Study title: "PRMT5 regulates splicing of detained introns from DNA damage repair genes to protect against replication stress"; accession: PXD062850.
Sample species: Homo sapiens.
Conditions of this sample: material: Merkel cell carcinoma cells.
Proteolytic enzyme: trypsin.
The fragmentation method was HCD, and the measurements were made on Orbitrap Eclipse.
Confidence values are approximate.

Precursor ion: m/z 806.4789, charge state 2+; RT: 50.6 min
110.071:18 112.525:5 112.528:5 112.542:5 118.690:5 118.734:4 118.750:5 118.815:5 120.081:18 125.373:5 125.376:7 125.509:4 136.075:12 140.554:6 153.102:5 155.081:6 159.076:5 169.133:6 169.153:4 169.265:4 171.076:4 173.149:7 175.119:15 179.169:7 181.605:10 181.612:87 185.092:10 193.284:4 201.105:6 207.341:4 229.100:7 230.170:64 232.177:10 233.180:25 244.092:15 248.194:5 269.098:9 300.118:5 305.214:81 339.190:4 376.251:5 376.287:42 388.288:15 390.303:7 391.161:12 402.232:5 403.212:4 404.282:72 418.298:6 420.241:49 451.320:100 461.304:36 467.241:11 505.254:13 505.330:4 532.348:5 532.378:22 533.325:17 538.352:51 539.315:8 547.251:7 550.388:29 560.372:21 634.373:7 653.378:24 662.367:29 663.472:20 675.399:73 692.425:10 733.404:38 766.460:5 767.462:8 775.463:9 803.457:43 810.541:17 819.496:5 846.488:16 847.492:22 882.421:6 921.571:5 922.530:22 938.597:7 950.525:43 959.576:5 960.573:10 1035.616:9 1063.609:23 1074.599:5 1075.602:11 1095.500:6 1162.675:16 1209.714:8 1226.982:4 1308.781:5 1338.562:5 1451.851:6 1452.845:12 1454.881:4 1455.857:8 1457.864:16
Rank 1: (+304.21)-DLEALLN(+0.98)SK(+304.21)
Match confidence: 99%
Theoretical neutral mass: 1610.9376 Da | Matched intensity: 27% | Bonds covered: 8 of 8 | Protein: Prelamin-A/C (LMNA, P02545) | Position in protein: 136-144 | Species: Homo sapiens
Peaks accounted for: tag ion 305.21; b1 420.24; y1 451.32; a2 505.33; b2 533.33; y2 538.35; a3 634.37; y3 653.38; b3 662.37; b4 733.40; y4 766.46; b5 846.49; b6 959.58; b7 1074.60